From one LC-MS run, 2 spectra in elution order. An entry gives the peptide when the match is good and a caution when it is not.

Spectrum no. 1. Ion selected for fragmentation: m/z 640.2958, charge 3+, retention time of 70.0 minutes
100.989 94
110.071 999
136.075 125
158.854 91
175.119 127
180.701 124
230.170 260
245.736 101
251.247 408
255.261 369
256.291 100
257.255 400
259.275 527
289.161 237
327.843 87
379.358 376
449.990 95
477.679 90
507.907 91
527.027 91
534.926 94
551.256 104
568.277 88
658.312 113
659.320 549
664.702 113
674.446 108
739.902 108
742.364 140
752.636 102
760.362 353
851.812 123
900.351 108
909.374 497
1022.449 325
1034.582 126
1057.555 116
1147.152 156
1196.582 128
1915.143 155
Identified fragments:
175.119	y(1)
289.161	y(2)
551.256	y(4)
909.374	y(8)
1022.449	y(9)
659.320	b(5)
760.362	b(6)
742.364	b(6)-H2O
110.071	immonium H
230.170	tag ion
Interpretation: [+229.1629]-S[-18.0106]TSGDTHLGGEDFDNR - doubtful, 15% / [+229.1629]-STS[-18.0106]GDTHLGGEDFDNR - doubtful, 15% / [+229.1629]-ST[-18.0106]SGDTHLGGEDFDNR - doubtful, 10% / something unlisted - tentative, 60%
Localization is not certain.
Precursor neutral mass: 1917.866 Da

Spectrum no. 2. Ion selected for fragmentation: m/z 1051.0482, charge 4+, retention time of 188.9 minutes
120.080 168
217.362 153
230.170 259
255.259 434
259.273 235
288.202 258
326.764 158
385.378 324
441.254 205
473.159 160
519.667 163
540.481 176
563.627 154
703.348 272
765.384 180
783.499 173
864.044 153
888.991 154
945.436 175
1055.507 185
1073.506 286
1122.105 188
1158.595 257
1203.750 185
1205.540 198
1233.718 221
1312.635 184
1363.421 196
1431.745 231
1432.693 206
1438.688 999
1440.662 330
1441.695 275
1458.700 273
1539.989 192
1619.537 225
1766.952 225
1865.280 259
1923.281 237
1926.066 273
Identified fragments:
288.202	y(2)
765.384	y(7)
1438.688	y(13)
441.254	b(4)
703.348	b(6)
1073.506	b(9)
1458.700	b(13)
120.080	immonium F
230.170	tag ion
Interpretation: RGQVFDNQQIGNTPQFIVK[+229.1629]SYLPVNESFGFTGDLR - tentative, 60% / something unlisted - tentative, 40%
Precursor neutral mass: 4200.164 Da

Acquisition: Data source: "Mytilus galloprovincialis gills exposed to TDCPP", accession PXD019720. The sample derives from Mytilus galloprovincialis. Sample details: run type: fraction series; material: gills; mixed conditions: control, solvent control (acetone) and TDCPP 10 µg/L at 7 and 28 days; extract: high pH reversed-phase peptide fraction; fraction: fraction 7. Digested with trypsin. The mass spectrometer used for acquisition was LTQ Orbitrap Elite.